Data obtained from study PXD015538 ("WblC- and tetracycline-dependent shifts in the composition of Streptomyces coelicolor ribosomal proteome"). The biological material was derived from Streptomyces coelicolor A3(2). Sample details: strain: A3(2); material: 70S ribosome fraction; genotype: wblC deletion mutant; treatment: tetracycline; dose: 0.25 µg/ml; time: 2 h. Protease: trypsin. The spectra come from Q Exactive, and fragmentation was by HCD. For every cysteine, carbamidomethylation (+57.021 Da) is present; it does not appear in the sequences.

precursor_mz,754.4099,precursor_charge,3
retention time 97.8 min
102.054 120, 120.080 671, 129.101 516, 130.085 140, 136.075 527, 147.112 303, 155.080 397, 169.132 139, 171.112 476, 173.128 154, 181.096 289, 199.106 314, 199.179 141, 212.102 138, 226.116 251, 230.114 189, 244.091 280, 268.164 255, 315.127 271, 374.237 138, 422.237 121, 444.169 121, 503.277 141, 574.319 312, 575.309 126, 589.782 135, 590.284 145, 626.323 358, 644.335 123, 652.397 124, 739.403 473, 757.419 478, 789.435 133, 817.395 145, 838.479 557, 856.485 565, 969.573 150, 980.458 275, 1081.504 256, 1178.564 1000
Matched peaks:
147.112  y1 +K
374.237  y3 +NI
503.277  y4 +E
574.319  y5 +A
817.395  y7 +NE
980.458  y8 +Y
1081.504  y9 +T
1178.564  y10 +P
589.782  y10 2+
644.335  b7
757.419  b8 +L
856.485  b9 +V
969.573  b10 +I
129.101  y1-H2O
130.085  y1-NH3
626.323  b7-H2O
739.403  b8-H2O
838.479  b9-H2O
155.080  int. GP
171.112  int. LG
181.096  int. PT-H2O
199.106  int. PT
244.091  int. NE
268.164  int. GPL
315.127  int. NEA
444.169  int. NEAE
102.054  imm. E
120.080  imm. F
136.075  imm. Y
590.284  y10 2+ isotope
Matches:
* FGPLGTALVIIPTYNEAENIK with an M+1 precursor, probability 99%
Modifications: none | Molecular formula: C105H166N24O31 | Bonds covered: 12 of 20 | Neutral mass: 2260.208 Da (M+1 peak)